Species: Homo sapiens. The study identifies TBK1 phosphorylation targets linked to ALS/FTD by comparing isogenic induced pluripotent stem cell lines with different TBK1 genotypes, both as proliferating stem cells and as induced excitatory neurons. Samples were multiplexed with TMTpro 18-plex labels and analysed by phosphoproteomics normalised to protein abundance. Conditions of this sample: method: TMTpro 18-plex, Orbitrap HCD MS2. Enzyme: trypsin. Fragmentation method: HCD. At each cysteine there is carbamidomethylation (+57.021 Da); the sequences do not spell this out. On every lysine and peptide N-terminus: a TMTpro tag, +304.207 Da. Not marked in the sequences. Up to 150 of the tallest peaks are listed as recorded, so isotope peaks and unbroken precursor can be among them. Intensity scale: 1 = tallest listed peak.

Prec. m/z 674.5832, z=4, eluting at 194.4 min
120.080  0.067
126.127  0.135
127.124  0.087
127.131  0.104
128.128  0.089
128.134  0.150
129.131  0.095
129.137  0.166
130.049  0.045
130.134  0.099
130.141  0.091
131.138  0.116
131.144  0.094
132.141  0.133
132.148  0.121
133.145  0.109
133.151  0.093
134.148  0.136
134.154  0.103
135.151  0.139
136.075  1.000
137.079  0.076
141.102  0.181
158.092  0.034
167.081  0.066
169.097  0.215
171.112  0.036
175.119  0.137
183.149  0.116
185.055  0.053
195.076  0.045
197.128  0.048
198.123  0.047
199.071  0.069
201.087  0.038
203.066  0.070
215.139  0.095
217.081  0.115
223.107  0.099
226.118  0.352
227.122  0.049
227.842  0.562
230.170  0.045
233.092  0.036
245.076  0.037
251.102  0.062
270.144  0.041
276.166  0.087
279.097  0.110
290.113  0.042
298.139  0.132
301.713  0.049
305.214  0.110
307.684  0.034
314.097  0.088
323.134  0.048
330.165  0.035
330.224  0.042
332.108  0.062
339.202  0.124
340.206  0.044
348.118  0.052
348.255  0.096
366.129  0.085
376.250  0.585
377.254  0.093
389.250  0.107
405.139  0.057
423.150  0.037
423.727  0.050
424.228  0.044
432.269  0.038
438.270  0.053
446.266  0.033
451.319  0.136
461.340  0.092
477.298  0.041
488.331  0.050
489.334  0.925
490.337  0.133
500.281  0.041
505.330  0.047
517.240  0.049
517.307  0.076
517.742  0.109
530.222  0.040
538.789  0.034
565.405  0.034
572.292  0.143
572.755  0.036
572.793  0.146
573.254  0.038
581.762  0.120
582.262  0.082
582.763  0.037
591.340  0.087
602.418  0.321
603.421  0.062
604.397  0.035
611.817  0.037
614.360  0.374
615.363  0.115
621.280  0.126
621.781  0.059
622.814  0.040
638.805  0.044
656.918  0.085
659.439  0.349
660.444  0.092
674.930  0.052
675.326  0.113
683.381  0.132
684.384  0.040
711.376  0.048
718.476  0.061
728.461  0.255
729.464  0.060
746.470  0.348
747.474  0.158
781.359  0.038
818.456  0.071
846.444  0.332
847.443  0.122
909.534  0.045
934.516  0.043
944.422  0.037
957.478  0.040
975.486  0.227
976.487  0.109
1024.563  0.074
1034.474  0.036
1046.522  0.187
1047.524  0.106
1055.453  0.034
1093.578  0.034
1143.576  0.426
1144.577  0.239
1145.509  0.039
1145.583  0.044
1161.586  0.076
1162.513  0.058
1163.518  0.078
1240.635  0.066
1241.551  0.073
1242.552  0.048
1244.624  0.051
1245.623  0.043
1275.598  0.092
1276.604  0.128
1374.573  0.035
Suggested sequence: AILGSYDSELTPAEYS[+79.9663]PQLTR (confidence 0.99)
Molecular formula: C110[13C]7H185N26[15N]2O42P; Precursor mass error: -2.9 ppm; Matched intensity: 80%; Bond coverage: 17 of 20; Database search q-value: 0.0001; Precursor neutral mass: 2694.304 Da; Order taken from the database: S8-E9, L10-T11, A13-E14
Peak identities: 126.13 [reporter], 127.12 [reporter], 127.13 [reporter], 128.13 [reporter], 128.13 [reporter], 129.13 [reporter], 129.14 [reporter], 130.13 [reporter], 130.14 [reporter], 131.14 [reporter], 131.14 [reporter], 132.14 [reporter], 132.15 [reporter], 133.15 [reporter], 133.15 [reporter], 134.15 [reporter], 134.15 [reporter], 135.15 [reporter], 136.08 [imm Y], 137.08 [imm Y 13C], 141.10 [PA-28 internal], 158.09 [y1-17], 169.10 [PA internal], 171.11 [LG internal], 175.12 [y1], 185.06 [DS-18 internal], 197.13 [LT-18 internal], 198.12 [PQ-28 internal], 199.07 [SE-18 internal], 201.09 [AE internal], 203.07 [DS internal], 215.14 [LT internal], 217.08 [SE internal], 223.11 [SY-28 internal], 226.12 [PQ internal], 227.12 [PQ internal 13C], 233.09 [SY-18 internal], 251.10 [SY internal], 270.14 [TPA internal], 276.17 [y2], 279.10 [YD internal], 298.14 [PAE internal], 305.21 [intact tag], 307.68 [y5^2], 314.10 [DSE-18 internal], 330.17 [SEL internal], 332.11 [DSE internal], 339.20 [PQL internal], 340.21 [PQL internal 13C], 348.12 [SYD-18 internal], 348.26 [a1], 366.13 [SYD internal], 376.25 [b1], 377.25 [b1 13C], 389.25 [y3], 423.15 [GSYD internal], 423.73 [y7-98^2], 424.23 [y7-98^2 13C], 461.34 [a2], 489.33 [b2], 490.34 [b2 13C], 500.28 [y4-17], 517.31 [y4], 572.29 [y10-98^2], 572.76 [y9^2], 572.79 [y10-98^2 13C], 573.25 [y9^2 13C], 602.42 [b3], 603.42 [b3 13C], 614.36 [y5], 615.36 [y5 13C], 621.28 [y10^2], 621.78 [y10^2 13C], 622.81 [y11-98^2], 659.44 [b4], 660.44 [b4 13C], 683.38 [y6-98], 684.38 [y6-98 13C], 718.48 [a5], 728.46 [b5-18], 729.46 [b5-18 13C], 746.47 [b5], 747.47 [b5 13C], 781.36 [y6], 846.44 [y7-98], 847.44 [y7-98 13C], 909.53 [b6], 944.42 [y7], 975.49 [y8-98], 976.49 [y8-98 13C], 1024.56 [b7], 1046.52 [y9-98], 1047.52 [y9-98 13C], 1055.45 [y8-18], 1093.58 [b8-18], 1143.58 [y10-98], 1144.58 [y10-98 13C], 1145.58 [y10-98 13C2], 1240.64 [b9], 1241.55 [y10], 1242.55 [y10 13C], 1244.62 [y11-98], 1245.62 [y11-98 13C]